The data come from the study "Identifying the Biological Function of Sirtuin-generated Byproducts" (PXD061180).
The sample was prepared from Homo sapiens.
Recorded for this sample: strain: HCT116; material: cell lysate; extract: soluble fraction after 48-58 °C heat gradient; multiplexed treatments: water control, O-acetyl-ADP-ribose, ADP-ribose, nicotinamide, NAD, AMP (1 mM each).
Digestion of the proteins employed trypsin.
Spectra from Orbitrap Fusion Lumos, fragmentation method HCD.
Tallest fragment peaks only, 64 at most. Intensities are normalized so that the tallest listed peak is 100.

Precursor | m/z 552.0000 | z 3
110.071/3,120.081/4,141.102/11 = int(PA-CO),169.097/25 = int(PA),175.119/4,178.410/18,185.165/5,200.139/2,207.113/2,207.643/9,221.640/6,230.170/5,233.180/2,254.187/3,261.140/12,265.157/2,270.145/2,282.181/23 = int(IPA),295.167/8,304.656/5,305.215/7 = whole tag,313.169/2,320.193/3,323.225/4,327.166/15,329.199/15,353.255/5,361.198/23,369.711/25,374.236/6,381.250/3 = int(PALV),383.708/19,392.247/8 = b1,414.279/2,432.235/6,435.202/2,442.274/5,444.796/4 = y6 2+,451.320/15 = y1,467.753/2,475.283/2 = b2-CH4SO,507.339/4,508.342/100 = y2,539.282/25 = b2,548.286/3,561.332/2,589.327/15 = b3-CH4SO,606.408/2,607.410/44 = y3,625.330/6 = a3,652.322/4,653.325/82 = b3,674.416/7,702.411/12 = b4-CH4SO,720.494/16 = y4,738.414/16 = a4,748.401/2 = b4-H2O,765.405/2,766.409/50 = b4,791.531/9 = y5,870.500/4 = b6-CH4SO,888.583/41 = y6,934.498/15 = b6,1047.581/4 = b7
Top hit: [TMTpro]-SM[Oxidation]NIPALVGK[TMTpro]
Chance of being right: 0.99
Not ruled out: none in contention
Elemental formula: C61[13C]14H130N14[15N]4O20S
Precursor error: +0.1 ppm
Share of listed intensity explained: 68%
Backbone bonds with an ion: 9 of 9
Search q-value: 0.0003
Measured neutral mass: 1652.978 Da
Residues whose order the peaks leave open: none